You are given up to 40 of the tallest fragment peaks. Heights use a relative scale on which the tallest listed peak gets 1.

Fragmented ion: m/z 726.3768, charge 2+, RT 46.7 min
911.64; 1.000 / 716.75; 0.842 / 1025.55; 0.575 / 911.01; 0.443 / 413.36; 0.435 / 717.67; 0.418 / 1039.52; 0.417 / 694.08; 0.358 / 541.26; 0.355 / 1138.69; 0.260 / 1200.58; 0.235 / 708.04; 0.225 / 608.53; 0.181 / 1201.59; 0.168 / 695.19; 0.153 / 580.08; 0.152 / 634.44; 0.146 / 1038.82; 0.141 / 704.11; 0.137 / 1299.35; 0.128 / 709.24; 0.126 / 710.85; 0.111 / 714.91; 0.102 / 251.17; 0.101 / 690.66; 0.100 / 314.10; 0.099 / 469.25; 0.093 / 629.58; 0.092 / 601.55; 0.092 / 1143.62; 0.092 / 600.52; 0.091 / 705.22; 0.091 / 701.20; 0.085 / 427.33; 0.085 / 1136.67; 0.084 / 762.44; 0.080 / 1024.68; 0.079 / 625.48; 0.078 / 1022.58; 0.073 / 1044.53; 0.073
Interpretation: AIEINPDSAQPYK[+6.0201] [99%]
Modified residues: a heavy SILAC label on K13 | Formula: C58[13C]6H100N16O22 | Calculated monoisotopic mass: 1450.7399 Da | Bonds covered: 6 of 12 | From protein: Hsc70-interacting protein (St13, Q99L47) | Location: 173-185 | Protein's organism: Mus musculus | Measured neutral mass: 1450.739 Da | Residues whose order the peaks leave open: A1-I2, P6-Q10, Y12-K13
Explained peaks: 413.36 [y3], 911.64 [y8], 1025.55 [y9], 1138.69 [y10], 634.44 [y11++], 314.10 [b3], 427.33 [b4], 1039.52 [b10], 1136.67 [b11], 625.48 [y11-H2O++], 1022.58 [b10-NH3], 541.26 [y4 or b5]

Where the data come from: The analysed material came from Mus musculus. Conditions of this sample: strain: TtT/GF; material: cultured cells; silac mix: vehicle (light) and SB431542 TGFβ receptor I inhibitor (heavy); fraction: fraction 11. Digestion: trypsin. MS instrument: LTQ Orbitrap. Fragment masses are of low resolution, good to about 0.5 m/z.